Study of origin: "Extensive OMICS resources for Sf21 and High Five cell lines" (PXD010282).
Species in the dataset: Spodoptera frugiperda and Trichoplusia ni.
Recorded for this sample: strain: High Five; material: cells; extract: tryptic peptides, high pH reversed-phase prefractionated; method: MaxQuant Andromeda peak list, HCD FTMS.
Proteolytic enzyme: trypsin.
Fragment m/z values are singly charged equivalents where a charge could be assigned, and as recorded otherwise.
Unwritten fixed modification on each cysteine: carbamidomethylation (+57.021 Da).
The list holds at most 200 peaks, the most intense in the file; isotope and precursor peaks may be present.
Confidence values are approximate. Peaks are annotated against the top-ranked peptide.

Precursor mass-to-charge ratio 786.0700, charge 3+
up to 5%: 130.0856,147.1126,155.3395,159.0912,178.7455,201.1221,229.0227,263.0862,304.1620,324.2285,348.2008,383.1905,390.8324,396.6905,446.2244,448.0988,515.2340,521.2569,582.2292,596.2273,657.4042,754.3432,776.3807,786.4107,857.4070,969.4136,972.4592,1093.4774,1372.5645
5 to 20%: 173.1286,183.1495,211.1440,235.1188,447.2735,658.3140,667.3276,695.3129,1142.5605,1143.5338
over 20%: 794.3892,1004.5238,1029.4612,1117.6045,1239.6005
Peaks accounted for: 130.0856 = y1-NH3 | 147.1126 = y1 | 183.1495 = int. PL-CO | 211.1440 = int. PL | 235.1188 = int. PH | 324.2285 = int. PLL | 348.2008 = int. PHL | 383.1905 = int. PIGD | 446.2244 = b8++ | 447.2735 = int. PHLV | 515.2340 = y10++ | 521.2569 = y5 | 582.2292 = b5 | 657.4042 = int. PHLVPL | 658.3140 = y6 | 667.3276 = a6 | 695.3129 = b6 | 776.3807 = b7-H2O | 794.3892 = b7 | 857.4070 = y8 | 1004.5238 = b9 | 1029.4612 = y10 | 1117.6045 = b10 | 1142.5605 = y11 | 1239.6005 = y12
Rank 1: DTMPHLVPLLPIGDAQHSSAEK, 99%
Modified residues: none
Formula: C103H166N28O33S
Calculated monoisotopic mass: 2355.1893 Da
From protein: Integrator complex subunit 4 (LOC113492844, A0A7E5VDK8)
Residues: 583-604
Observed mass: 2355.188 Da
Residues whose order the peaks leave open: D1-H5, G13-D14, A15-Q16, S18-E21